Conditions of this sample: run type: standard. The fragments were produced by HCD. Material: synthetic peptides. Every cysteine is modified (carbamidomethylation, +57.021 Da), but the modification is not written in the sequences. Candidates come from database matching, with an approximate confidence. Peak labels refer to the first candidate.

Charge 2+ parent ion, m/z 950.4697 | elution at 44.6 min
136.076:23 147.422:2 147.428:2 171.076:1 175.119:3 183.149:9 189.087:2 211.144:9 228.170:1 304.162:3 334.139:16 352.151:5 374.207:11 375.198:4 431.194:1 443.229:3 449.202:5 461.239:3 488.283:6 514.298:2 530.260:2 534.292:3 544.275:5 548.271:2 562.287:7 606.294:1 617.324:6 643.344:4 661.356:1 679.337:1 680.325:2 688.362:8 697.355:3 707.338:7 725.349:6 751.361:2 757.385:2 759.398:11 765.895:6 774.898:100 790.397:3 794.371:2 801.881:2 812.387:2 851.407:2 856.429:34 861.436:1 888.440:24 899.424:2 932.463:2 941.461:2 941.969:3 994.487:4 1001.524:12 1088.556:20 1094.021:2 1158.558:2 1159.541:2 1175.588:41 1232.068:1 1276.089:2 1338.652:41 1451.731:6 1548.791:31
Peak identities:
136.076 → imm(Y)
171.076 → b2-H2O
175.119 → y1
183.149 → internal-PI-CO
189.087 → b2
211.144 → internal-PI
304.162 → y2
334.139 → b3-H2O
352.151 → b3
374.207 → internal-YPI
375.198 → y3
431.194 → b4-H2O
449.202 → b4
461.239 → internal-SYPI
488.283 → y4
534.292 → a5
544.275 → b5-H2O
548.271 → internal-PIYSS
562.287 → b5
617.324 → y5
661.356 → internal-PIYSSI
688.362 → y6
697.355 → a6
707.338 → b6-H2O
725.349 → b6
759.398 → y7
765.895 → y14-H2O++
774.898 → y14++
794.371 → b7-H2O
812.387 → b7
856.429 → y15++
888.440 → y8
941.461 → prec-H2O++
941.969 → prec-H2O++ isotope
994.487 → b9-H2O
1001.524 → y9
1088.556 → y10
1158.558 → y11-NH3
1175.588 → y11
1338.652 → y12
1451.731 → y13
1548.791 → y14
Top candidate: TSYPIYSSIEAAELAER, very high
Formula: C84H130N20O30; Calculated mass: 1898.9262 Da; Neutral mass: 1898.925 Da